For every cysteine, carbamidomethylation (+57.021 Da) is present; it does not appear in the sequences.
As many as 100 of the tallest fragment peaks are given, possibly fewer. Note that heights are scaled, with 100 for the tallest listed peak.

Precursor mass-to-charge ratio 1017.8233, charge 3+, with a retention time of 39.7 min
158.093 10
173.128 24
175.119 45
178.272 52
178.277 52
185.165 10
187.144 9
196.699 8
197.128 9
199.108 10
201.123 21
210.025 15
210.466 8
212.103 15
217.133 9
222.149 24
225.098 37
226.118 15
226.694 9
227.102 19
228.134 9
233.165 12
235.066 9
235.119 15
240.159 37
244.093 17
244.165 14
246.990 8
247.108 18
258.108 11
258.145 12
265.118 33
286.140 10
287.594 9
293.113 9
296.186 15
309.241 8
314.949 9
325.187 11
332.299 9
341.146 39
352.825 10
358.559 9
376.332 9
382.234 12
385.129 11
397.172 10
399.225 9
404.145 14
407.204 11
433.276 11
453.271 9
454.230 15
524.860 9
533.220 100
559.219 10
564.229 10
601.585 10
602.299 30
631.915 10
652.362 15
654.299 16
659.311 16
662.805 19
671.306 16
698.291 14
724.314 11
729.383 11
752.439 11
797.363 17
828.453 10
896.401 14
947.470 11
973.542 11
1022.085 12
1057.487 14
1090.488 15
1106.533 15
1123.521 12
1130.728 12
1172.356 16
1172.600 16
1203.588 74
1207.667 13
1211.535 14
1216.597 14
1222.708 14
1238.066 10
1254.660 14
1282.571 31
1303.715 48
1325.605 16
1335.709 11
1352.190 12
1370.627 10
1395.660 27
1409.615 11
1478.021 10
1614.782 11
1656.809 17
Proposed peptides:
1) SHCIAEVEK(ac)DAIPENLPPLTADFAEDK [tentative]
Precursor neutral mass: 3050.448 Da
Peak labels: 225.098 is b(2); 385.129 is b(3); 602.299 is y(11)²⁺; 698.291 is b(6); 724.314 is y(6); 797.363 is b(7); 896.401 is y(8); 1106.533 is y(10); 1203.588 is y(11); 1211.535 is b(10); 1282.571 is b(11); 1395.660 is b(12); 1656.809 is y(15)

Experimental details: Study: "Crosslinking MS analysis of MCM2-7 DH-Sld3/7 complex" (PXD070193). Species sampled: Saccharomyces cerevisiae. Experimental condition: run type: fraction series; material: purified MCM2-7 double hexamer-Sld3/Sld7 protein complex; treatment: BS3 crosslinking; dose: 5 mM BS3; extract: tryptic peptides, size exclusion enriched crosslinked peptides; fraction: SEC fraction 5. Digestion was done with trypsin. MS instrument: Orbitrap Fusion Lumos.